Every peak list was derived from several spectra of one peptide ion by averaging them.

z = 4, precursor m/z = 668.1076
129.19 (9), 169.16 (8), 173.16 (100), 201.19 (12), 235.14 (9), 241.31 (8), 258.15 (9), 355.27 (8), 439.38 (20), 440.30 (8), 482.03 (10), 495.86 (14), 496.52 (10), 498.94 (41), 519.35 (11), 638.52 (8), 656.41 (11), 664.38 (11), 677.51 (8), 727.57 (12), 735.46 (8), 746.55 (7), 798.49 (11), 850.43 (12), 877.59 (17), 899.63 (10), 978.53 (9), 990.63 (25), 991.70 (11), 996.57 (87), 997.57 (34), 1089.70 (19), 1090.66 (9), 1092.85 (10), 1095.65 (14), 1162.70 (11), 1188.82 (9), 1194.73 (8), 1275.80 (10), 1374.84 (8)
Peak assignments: 129.19 = y1-18, 173.16 = a2, 201.19 = b2, 355.27 = b4-18, 498.94 = y9^2+, 519.35 = y4, 638.52 = y5-18, 656.41 = y5, 727.57 = y6, 798.49 = y7, 899.63 = y8, 978.53 = y9-18, 996.57 = y9, 997.57 = y9 isotope, 1092.85 = y20^2+, 1095.65 = y10, 1162.70 = b11, 1194.73 = y11
Rank 1: SLN[+0.9840]GLPVFPHVAEIVVPTAAHWADK - 90%
Mods: deamidation on N3
Calculated mass: 2668.4013 Da
Share of listed intensity explained: 62%
Cleavages seen: 11 of 24

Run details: Sample origin: Zea mays. The fragments were produced by HCD. Fragment tolerance: 0.5 m/z.